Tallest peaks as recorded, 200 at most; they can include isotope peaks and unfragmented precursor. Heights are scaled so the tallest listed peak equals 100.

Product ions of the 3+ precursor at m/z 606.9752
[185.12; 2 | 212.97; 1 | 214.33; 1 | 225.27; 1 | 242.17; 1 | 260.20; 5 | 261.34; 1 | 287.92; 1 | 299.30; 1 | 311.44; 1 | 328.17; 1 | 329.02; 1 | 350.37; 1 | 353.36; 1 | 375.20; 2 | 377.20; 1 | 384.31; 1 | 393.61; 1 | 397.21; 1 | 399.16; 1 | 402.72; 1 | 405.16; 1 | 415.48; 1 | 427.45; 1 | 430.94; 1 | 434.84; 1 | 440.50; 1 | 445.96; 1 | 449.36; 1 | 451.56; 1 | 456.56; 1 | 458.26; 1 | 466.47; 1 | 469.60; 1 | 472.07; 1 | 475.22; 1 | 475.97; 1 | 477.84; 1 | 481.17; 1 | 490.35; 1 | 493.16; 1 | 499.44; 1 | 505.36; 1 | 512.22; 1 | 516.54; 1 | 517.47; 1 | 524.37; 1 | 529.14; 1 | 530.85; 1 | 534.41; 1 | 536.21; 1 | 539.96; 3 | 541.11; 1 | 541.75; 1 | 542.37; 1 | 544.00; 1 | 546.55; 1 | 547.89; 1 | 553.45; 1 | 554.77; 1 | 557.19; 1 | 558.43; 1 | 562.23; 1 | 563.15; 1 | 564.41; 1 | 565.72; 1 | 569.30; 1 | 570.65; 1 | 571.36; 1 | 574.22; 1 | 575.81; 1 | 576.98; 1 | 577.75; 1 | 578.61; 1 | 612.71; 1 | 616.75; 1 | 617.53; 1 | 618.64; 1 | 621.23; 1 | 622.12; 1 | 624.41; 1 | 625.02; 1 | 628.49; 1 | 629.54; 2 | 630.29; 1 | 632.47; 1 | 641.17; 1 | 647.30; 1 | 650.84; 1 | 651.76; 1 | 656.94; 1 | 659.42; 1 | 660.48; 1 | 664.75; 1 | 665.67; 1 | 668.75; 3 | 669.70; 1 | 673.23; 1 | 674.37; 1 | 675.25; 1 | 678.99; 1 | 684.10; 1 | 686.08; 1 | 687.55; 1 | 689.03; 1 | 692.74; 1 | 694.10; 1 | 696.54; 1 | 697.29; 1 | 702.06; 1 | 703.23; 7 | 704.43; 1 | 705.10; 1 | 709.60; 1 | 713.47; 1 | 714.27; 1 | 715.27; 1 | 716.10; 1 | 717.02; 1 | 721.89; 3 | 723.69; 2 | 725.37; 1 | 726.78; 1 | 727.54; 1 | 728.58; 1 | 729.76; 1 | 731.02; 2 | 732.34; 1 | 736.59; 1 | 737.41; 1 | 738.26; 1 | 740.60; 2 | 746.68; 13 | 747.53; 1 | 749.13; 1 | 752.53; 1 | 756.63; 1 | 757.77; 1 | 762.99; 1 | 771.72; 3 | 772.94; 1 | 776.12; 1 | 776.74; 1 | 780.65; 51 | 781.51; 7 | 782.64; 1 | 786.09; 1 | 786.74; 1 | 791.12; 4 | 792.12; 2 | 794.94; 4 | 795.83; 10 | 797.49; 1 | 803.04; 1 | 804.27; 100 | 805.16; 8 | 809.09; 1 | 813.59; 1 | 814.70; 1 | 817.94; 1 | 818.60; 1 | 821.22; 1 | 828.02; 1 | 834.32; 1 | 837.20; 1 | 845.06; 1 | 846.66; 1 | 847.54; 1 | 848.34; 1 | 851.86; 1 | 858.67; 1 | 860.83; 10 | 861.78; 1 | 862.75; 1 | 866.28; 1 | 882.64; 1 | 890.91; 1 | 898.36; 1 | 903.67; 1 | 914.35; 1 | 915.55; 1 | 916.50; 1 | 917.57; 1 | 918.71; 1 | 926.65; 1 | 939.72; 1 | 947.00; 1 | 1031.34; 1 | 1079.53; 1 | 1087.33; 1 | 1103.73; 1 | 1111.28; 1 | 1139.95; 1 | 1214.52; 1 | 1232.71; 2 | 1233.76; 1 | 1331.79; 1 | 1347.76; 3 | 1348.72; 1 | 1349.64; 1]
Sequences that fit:
- VLDSFSNGMKHLDDLK [0.99]
Calculated monoisotopic mass: 1817.8982 Da; Backbone bonds with an ion: 6 of 15; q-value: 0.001; Source protein: Hemoglobin subunit beta (HBB, P02070); Species: Bos taurus; Precursor neutral mass: 1817.904 Da; Residues whose order the peaks leave open: F5-K10, H11-D14, L15-K16
Peak labels: 260.20 -> y_2, 703.23 -> y_12²⁺, 740.60 -> y_6, 746.68 -> y_13²⁺, 780.65 -> b_14²⁺, 794.94 -> y_14-H2O²⁺, 795.83 -> y_14-NH3²⁺, 804.27 -> y_14²⁺, 860.83 -> y_15²⁺

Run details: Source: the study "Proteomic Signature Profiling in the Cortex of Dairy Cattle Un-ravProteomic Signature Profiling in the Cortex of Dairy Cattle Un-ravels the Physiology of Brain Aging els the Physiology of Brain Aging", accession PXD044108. The sample analysed here came from Bos taurus. Sample details: material: brain cortex; health: healthy; treatment: aged (16-24 years). The peptides come from proteins digested with trypsin. How were the spectra acquired? On LTQ Orbitrap, using CID. Fragment tolerance: 0.5 m/z.